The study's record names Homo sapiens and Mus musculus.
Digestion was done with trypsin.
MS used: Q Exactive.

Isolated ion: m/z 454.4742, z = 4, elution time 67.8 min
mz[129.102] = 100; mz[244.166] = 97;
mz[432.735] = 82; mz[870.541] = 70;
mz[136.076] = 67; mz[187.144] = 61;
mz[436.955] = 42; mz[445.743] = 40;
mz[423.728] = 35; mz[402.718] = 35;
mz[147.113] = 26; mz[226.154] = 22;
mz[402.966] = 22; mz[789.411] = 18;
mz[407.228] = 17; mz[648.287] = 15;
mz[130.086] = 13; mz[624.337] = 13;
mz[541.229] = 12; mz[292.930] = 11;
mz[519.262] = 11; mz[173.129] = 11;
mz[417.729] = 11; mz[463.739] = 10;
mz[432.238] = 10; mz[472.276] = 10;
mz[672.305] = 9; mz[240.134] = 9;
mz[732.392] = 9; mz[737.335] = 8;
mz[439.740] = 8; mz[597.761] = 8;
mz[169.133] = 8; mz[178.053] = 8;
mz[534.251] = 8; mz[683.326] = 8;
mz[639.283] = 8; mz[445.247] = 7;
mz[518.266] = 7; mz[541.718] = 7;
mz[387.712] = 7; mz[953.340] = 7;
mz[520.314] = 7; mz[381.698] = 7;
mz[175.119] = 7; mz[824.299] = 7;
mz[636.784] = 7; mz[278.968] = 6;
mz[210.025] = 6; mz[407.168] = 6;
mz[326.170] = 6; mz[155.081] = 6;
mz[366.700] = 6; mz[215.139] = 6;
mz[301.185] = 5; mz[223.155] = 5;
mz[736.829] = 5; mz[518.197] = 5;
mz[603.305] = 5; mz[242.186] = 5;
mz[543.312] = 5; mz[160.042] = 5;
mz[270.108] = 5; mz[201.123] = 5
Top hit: TLKEACDQHGPDLYPK
Confidence in the match: 0.80
Alternatives: TLKEACDQHGPDIYPK, 0.20
Leucine and isoleucine cannot be told apart here.
Identified fragments (first sequence):
mz,ion
147.113,y1
244.166,y2
407.228,y3
520.314,y4
732.392,y6
366.700,y6++
789.411,y7
463.739,y8++
636.784,y11++
672.305,y12++
736.829,y13++
534.251,y14+++
215.139,b2
472.276,b4
543.312,b5
648.287,b12++
129.102,y1-H2O
130.086,y1-NH3
226.154,y2-H2O
639.283,b12-H2O++
187.144,a2
270.108,int GPD
326.170,int PDL
407.168,int HGPD
136.076,imm. Y
737.335,y13++ isotope